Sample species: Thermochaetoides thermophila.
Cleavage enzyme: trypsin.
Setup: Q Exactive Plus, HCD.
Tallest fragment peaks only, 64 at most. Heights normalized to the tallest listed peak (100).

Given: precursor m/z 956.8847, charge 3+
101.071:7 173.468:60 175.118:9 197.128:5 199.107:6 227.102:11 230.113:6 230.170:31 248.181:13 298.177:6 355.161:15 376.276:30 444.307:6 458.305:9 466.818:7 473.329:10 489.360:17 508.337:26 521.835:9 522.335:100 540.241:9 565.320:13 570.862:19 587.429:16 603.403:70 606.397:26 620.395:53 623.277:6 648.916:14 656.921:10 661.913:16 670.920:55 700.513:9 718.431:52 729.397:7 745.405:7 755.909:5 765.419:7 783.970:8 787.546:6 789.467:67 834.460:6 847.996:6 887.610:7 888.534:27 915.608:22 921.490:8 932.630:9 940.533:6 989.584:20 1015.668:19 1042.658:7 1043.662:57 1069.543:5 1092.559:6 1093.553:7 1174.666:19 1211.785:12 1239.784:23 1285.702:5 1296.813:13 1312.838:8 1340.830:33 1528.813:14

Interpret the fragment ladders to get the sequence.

Given a precursor m/z of 956.8847 and a charge of 3+, the neutral mass equals 2867.632 Da.

y series | from C-terminus | start H2O + H+ (19.018):
y1 376.276: +357.258 = K(+229.16)
y2 489.360: +113.084 = L/I
y3 603.403: +114.043 = N
y4 718.431: +115.028 = perhaps D
y5 789.467: +71.036 = A
y6 888.534: +99.067 = V
y7 989.584: +101.050 = T
y9 1174.666: +185.082 = a gap that may be A + N, or G + Q (this step gives no order)
y(n) 1528.813: +354.147 = residues not identified by this step
Remainder from the last y ion to MH+: 1339.83 = residues not identified by this step

We read the b series from the N-terminus, starting from a proton (1.007):
b1 587.429: +586.422 = K(+229.16) with the terminal +229.16
b2 700.513: +113.084 = L/I
b3 787.546: +87.033 = S
b4 915.608: +128.062 = Q
b5 1043.662: +128.054 = Q
b7 1239.784: +196.122 = a gap that may be P + V (this step gives no order)
b8 1340.830: +101.046 = T

These steps get as far as (+229.16)-K(+229.16)LSQQ{196.122}T{354.147}{185.082}TVA{115.028}NLK(+229.16), leaving the gaps open. Leu and Ile weigh the same, so both are written L.

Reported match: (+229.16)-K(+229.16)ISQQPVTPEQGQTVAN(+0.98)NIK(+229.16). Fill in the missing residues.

Gap 196.122 -> PV (196.121)
Gap 354.147 -> PEQ (354.154)
Gap 185.082 -> GQ (185.080)
Gap 115.028 -> N(+0.98) (115.027)
The whole peptide comes to 2867.633 Da, against 2867.632 measured.

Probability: 98%
Peak annotations: 376.276: y1, 489.360: y2, 603.403: y3, 718.431: y4, 789.467: y5, 888.534: y6, 989.584: y7, 1174.666: y9, 1528.813: y12, 587.429: b1, 700.513: b2, 787.546: b3, 915.608: b4, 458.305: b4^2+, 1043.662: b5, 522.335: b5^2+, 570.862: b6^2+, 1239.784: b7, 620.395: b7^2+, 1340.830: b8, 670.920: b8^2+, 783.970: b10^2+, 847.996: b11^2+, 940.533: b13^2+, 1285.702: y10-17, 755.909: y12-18^2+, 661.913: b8-18^2+, 887.610: a4, 1015.668: a5, 1211.785: a7, 1312.838: a8, 197.128: internal PV, 199.107: internal TP, 227.102: internal PE, 230.113: internal QT, 298.177: internal PVT, 355.161: internal PEQ, 540.241: internal PEQGQ, 101.071: Q immonium, 230.170: cleaved tag